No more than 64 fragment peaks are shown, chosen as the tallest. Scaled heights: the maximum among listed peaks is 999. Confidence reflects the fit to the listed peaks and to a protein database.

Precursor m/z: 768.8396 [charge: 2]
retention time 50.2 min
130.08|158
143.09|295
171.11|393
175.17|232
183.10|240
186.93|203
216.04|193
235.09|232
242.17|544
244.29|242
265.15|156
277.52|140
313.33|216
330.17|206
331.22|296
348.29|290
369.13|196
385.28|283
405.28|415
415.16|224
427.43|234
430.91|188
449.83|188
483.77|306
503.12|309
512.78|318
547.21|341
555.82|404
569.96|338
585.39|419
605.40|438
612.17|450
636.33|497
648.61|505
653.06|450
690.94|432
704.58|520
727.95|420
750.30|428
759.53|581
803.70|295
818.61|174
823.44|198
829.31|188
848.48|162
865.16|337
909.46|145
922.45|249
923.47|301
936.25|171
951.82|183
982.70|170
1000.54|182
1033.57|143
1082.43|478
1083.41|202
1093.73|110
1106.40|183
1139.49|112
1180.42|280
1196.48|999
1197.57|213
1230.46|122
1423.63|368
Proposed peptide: IGAVNC[Carbamidomethyl]GDNGMLC[Carbamidomethyl]R (very high)
PTMs: carbamidomethylation on C6 and carbamidomethylation on C13
Bond coverage: 9 of 13
From protein: DnaJ homolog subfamily C member 10 (dnajc10, A4IG47)
Position in protein: 180-193
Protein's organism: Danio rerio
Stretches of unproven order: G7-D8, G10-C13
Peak labels:
m/z 175.17: y1
m/z 636.33: y5
m/z 750.30: y6
m/z 922.45: y8
m/z 1082.43: y9
m/z 1196.48: y10
m/z 648.61: y11^2
m/z 1423.63: y13
m/z 171.11: b2
m/z 242.17: b3
m/z 143.09: a2
m/z 313.33: a4
m/z 759.53: precursor-18^2
m/z 1083.41: y9 13C
m/z 1197.57: y10 13C

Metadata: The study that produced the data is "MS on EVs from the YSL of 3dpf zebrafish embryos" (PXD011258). Taxon: Danio rerio. Sample conditions: material: extracellular vesicles. enzyme=trypsin. Acquisition details: instrument LTQ Orbitrap, fragmentation HCD. Fragment tolerance: 0.5 m/z.